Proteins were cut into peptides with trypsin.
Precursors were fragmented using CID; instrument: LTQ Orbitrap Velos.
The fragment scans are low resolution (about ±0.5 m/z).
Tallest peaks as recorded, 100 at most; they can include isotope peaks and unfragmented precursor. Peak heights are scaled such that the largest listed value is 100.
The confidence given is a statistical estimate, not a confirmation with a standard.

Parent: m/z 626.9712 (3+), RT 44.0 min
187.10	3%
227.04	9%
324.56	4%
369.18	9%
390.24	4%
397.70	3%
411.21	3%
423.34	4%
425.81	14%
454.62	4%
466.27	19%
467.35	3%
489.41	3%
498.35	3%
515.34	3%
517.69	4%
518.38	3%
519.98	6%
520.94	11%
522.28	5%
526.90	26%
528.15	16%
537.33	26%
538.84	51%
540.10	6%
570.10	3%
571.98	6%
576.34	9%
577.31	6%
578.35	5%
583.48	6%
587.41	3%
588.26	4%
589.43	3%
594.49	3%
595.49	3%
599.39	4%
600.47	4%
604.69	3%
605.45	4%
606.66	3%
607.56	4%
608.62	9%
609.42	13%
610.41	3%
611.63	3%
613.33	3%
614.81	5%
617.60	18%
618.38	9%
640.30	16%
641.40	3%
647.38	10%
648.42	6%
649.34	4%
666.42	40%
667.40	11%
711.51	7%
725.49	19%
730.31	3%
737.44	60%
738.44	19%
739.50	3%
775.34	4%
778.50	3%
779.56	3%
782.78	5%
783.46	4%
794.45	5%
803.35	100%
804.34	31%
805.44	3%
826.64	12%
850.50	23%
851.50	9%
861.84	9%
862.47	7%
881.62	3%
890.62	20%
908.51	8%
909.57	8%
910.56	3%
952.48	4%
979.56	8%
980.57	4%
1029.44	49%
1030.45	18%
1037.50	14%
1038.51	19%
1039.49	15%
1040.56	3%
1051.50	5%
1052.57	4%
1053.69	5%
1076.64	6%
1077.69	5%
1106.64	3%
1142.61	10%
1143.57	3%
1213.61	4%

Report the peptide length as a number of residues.
A total of 16 residues.

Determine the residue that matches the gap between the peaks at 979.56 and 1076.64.
The peaks are 97.08 apart, matching proline (P) with residue mass 97.05.

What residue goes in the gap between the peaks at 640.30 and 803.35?
Taking the difference yields 163.05, in agreement with tyrosine (Y), residue mass 163.06.

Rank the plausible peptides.
(pyro)-QADREGYPEIAEAYKR
Confidence: 0.99

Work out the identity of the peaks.
466.27 [y3]; 537.33 [y4]; 666.42 [y5]; 737.44 [y6]; 369.18 [y6++]; 850.50 [y7]; 425.81 [y7++]; 979.56 [y8]; 1076.64 [y9]; 538.84 [y9++]; 528.15 [y13+++]; 640.30 [b6]; 803.35 [b7]; 1029.44 [b9]; 515.34 [b9++]; 1142.61 [b10]; 1213.61 [b11]; 467.35 [y3 isotope]; 641.40 [b6 isotope]; 667.40 [y5 isotope]; 738.44 [y6 isotope]; 804.34 [b7 isotope]; 851.50 [y7 isotope]; 980.57 [y8 isotope]; 1030.45 [b9 isotope]; 1077.69 [y9 isotope]; 1143.57 [b10 isotope]

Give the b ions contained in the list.
b6, b7, b9, b10 and b11.

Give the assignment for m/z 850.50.
Identity of m/z 850.50: y7 - the last 7 residues (IAEAYKR), charge 1+.

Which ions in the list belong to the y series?
y3, y4, y5, y6, y7, y8, y9 and y13.